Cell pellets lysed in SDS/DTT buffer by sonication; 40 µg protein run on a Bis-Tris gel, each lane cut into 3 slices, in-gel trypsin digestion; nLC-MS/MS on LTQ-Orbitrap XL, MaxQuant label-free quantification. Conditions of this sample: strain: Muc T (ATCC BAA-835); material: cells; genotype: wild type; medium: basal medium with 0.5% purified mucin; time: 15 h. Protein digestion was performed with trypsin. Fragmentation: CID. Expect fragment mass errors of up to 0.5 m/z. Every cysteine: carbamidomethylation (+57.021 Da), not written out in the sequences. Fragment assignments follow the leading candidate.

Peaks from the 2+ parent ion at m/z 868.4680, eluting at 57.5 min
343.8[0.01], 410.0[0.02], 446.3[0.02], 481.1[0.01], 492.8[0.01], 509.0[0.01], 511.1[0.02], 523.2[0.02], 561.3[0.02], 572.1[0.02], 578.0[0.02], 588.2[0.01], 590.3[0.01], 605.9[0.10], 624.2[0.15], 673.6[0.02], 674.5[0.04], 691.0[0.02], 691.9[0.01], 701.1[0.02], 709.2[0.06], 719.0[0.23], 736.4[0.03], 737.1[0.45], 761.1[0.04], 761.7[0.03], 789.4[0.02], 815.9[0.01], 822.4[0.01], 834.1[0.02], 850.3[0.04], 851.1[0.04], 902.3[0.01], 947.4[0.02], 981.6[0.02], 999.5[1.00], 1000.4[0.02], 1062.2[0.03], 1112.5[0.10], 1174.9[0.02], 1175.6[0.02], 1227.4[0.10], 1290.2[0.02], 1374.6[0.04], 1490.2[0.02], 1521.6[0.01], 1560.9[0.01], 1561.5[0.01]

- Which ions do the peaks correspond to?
  y5 at 561.3, y6 at 674.5, y7 at 789.4, y9 at 999.5, y10 at 1112.5, y11 at 1227.4, y12 at 1374.6, y13++ at 761.1, b5 at 624.2, b6 at 737.1, b10 at 1175.6, b6-H2O at 719.0, a6 at 709.2, y9 M+1 at 1000.4

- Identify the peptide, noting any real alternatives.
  {"ITFFDIPLDLDSIAR": "high"}

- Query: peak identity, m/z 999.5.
  m/z 999.5 corresponds to y9, i.e. the last 9 residues (PLDLDSIAR), charge 1+.

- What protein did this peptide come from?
  NADH dehydrogenase (Quinone) (Amuc_1612, B2ULY8), residues 324 to 338.

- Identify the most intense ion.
  Peak m/z 999.5 -> y9: the last 9 residues (PLDLDSIAR), charge 1+.